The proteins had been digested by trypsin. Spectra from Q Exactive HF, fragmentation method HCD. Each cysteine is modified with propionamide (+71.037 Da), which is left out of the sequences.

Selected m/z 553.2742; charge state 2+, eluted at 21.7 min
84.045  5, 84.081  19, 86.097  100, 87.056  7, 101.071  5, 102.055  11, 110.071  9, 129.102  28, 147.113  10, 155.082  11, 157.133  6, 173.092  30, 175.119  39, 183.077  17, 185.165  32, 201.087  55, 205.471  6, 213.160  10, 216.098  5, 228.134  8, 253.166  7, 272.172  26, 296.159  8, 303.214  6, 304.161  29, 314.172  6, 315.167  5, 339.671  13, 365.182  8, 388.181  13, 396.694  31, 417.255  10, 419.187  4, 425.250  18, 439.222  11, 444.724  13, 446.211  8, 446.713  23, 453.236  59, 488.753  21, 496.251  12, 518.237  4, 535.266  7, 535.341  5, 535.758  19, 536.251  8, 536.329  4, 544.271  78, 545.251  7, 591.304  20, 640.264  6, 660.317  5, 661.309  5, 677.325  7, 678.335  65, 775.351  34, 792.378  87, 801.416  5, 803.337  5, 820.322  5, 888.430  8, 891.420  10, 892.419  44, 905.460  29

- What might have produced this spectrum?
  EALNSCNKR
Reliability: high

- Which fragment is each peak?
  [(84.045, "Imm-E-H2O"), (84.081, "Imm-K-NH3"), (86.097, "Imm-L/I"), (87.056, "Imm-N"), (102.055, "a1"), (173.092, "a2"), (175.119, "y1"), (183.077, "b2-H2O"), (201.087, "b2"), (228.134, "internal LN"), (296.159, "y4++"), (303.214, "y2"), (314.172, "b3"), (315.167, "internal LNS"), (339.671, "y5++"), (388.181, "y6-NH3++"), (396.694, "y6++"), (417.255, "y3"), (444.724, "y7-NH3++"), (453.236, "y7++"), (488.753, "y8++"), (544.271, "precursor-H2O++"), (591.304, "y4"), (660.317, "y5-H2O"), (661.309, "y5-NH3"), (678.335, "y5"), (775.351, "y6-NH3"), (792.378, "y6"), (803.337, "b7"), (888.430, "y7-NH3"), (905.460, "y7")]